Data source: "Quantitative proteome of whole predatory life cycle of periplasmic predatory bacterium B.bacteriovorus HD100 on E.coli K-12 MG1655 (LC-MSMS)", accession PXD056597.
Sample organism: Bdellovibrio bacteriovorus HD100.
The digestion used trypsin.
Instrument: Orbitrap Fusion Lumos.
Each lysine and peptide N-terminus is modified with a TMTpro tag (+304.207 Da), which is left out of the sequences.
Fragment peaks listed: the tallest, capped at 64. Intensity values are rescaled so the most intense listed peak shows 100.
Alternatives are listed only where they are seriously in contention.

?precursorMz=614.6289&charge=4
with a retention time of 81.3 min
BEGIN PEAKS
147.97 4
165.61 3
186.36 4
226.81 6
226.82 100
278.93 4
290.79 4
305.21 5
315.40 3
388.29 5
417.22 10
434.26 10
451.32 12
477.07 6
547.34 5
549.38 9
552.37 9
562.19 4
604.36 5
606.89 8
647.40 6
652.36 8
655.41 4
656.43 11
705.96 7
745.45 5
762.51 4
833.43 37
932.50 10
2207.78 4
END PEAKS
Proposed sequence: ELGNDVLVVDKLTK
Certainty: confident, 99%
Also possible: n/a
Mods: only the fixed ones | Elemental formula: C92[13C]21H194N20[15N]6O32 | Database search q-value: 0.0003 | From protein: Probable ATP-binding protein YbiT (Bd3637, Q6MHB3) | Position in protein: 336-349 | Precursor neutral mass: 2454.486 Da
Assignments:
305.21,intact tag
434.26,b1
451.32,y1
547.34,b2
549.38,y4++
552.37,y2
604.36,b3
606.89,y5++
647.40,internal-VDK
656.43,y6++
705.96,y7++
762.51,y8++
833.43,b5
932.50,b6